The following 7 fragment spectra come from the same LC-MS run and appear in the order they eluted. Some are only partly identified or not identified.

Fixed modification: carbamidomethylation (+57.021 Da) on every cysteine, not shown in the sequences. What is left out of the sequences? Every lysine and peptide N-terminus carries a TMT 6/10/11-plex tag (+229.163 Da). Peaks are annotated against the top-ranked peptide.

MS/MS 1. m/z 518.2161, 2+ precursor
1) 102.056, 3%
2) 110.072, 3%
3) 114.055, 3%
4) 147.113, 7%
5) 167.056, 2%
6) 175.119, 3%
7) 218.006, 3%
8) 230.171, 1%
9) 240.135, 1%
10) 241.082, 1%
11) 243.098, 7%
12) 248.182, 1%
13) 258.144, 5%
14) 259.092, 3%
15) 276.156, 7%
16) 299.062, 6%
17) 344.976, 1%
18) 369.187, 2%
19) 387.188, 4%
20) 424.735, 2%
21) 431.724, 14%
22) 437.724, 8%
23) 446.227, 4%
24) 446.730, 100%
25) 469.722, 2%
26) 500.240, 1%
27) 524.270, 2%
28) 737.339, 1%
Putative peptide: no confident match

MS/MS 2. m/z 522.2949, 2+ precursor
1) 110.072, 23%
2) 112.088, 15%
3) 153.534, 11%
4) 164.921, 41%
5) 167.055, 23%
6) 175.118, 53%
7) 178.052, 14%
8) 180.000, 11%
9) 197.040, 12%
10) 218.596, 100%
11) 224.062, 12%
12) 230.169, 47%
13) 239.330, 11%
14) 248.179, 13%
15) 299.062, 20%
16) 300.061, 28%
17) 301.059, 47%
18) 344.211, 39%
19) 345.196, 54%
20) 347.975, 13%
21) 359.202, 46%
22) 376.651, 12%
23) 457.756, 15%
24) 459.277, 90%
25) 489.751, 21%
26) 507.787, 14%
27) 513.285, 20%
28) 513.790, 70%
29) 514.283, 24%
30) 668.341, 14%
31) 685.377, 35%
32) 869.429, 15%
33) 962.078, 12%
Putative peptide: no reliable match

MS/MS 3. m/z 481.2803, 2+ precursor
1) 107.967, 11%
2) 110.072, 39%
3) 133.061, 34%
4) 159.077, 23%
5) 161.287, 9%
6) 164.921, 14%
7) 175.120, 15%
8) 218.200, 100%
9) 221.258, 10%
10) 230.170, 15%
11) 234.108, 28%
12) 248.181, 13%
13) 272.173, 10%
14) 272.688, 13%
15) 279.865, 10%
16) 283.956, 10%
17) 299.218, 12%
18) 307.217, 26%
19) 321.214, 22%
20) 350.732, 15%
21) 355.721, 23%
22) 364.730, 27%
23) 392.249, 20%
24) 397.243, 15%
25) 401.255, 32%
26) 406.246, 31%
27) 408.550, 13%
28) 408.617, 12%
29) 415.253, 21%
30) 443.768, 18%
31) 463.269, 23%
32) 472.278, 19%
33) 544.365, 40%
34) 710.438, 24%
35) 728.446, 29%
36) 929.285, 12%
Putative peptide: unidentified

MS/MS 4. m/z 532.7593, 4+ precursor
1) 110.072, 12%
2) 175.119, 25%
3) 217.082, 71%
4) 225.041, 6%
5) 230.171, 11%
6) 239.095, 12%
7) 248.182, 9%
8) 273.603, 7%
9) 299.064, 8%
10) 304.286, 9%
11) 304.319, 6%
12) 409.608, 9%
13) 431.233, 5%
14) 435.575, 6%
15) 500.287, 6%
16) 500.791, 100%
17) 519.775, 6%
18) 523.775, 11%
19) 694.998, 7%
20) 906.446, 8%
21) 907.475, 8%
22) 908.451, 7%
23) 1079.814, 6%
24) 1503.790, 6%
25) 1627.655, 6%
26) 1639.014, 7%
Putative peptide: not identified

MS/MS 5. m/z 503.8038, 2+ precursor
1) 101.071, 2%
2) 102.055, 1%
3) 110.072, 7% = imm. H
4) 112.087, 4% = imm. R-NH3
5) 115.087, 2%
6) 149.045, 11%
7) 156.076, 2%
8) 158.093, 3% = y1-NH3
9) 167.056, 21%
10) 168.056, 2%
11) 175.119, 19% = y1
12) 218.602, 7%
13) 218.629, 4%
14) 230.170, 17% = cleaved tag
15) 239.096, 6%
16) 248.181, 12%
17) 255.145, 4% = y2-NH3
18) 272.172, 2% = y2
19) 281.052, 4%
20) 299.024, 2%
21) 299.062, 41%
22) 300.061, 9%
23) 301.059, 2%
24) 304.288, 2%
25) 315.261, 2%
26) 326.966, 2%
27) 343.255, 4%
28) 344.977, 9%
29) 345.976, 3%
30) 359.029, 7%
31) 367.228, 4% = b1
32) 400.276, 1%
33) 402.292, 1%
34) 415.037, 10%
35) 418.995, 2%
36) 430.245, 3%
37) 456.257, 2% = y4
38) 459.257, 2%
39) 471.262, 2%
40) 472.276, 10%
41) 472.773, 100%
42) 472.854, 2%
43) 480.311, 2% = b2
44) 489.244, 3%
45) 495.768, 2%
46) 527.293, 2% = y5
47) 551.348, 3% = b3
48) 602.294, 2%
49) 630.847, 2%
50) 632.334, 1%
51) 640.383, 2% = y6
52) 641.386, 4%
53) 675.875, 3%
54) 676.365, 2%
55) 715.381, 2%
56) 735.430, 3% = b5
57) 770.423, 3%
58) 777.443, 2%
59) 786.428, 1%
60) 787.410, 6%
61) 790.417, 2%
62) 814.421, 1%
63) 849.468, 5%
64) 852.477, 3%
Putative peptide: HLAPSPR (70%)

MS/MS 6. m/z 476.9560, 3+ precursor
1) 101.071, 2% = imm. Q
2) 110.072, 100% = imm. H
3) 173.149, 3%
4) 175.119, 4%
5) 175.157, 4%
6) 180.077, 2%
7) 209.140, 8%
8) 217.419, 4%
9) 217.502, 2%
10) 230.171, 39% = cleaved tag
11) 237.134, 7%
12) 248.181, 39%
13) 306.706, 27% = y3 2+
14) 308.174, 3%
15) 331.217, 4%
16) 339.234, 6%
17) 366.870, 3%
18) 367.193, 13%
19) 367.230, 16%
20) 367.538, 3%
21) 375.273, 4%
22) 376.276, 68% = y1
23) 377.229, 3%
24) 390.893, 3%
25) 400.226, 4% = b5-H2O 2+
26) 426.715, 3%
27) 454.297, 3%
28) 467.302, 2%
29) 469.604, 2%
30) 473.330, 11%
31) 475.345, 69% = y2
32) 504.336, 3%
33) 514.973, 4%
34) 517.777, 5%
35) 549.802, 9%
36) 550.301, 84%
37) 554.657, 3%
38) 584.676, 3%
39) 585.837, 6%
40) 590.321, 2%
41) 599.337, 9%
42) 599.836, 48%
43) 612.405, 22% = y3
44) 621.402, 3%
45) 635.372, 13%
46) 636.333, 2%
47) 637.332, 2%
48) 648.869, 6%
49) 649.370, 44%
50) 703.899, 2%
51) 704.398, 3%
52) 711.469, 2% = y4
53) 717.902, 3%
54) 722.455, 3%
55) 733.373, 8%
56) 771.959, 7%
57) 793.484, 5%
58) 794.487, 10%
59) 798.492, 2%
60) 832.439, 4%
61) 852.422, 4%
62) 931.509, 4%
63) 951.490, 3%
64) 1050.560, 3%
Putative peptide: GQM(+15.99)RVHVK (30%)

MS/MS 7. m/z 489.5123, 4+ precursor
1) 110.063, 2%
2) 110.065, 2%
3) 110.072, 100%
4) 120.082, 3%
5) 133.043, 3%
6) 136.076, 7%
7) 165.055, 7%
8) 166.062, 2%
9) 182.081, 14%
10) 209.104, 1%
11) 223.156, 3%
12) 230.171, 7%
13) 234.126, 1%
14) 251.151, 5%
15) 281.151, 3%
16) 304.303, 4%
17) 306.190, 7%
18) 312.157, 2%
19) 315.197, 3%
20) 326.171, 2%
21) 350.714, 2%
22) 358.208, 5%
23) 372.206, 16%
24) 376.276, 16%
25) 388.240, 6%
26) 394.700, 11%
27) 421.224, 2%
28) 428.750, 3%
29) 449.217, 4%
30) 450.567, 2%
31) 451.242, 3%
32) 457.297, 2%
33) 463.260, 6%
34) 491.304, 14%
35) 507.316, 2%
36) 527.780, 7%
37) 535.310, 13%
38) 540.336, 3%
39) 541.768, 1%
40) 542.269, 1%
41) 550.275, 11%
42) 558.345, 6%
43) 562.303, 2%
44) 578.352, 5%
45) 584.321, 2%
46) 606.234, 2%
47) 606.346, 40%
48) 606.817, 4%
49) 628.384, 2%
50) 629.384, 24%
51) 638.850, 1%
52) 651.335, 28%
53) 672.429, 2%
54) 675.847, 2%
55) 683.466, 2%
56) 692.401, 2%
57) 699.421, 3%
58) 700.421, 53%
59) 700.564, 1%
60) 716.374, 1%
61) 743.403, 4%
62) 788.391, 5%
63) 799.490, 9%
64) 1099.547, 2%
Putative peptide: no peptide assigned

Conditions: Source species: Rattus norvegicus. Digestion: trypsin. MS/MS on Q Exactive HF, fragmentation by HCD.